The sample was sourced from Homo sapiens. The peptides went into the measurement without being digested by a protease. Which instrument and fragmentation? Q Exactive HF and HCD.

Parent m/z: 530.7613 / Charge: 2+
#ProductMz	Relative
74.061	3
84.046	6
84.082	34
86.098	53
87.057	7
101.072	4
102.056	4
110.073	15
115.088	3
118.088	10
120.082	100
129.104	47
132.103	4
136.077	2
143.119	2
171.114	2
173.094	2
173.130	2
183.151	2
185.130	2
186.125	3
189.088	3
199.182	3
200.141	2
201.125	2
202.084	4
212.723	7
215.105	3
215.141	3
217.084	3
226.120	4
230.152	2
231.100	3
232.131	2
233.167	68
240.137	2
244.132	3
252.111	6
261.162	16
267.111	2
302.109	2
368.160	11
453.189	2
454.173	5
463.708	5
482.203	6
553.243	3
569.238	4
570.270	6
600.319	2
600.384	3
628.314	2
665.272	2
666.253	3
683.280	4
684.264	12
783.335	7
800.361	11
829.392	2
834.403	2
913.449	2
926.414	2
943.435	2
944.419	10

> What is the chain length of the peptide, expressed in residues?
9 residues.

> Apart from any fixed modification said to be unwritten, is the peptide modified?
No, there is none to report.

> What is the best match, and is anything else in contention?
FLTEHNSNV - 99%

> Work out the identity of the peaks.
74.061 [T immonium], 84.046 [E-H2O immonium], 86.098 [L/I immonium], 87.057 [N immonium], 102.056 [E immonium], 110.073 [H immonium], 118.088 [y1], 120.082 [F immonium], 202.084 [int. NS], 215.105 [y2-NH3], 215.141 [int. LT], 231.100 [int. TE], 232.131 [y2], 233.167 [a2], 252.111 [int. HN], 261.162 [b2], 267.111 [int. EH], 368.160 [int. TEH], 453.189 [int. HNSN], 463.708 [b8-NH3²⁺], 482.203 [int. TEHN], 553.243 [y5-NH3], 570.270 [y5], 600.319 [a5], 628.314 [b5], 783.335 [y7-NH3], 800.361 [y7], 829.392 [b7], 913.449 [y8], 926.414 [b8-NH3], 943.435 [b8]

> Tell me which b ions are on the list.
b2, b5, b7 and b8.

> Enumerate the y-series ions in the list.
y1, y2, y5, y7 and y8.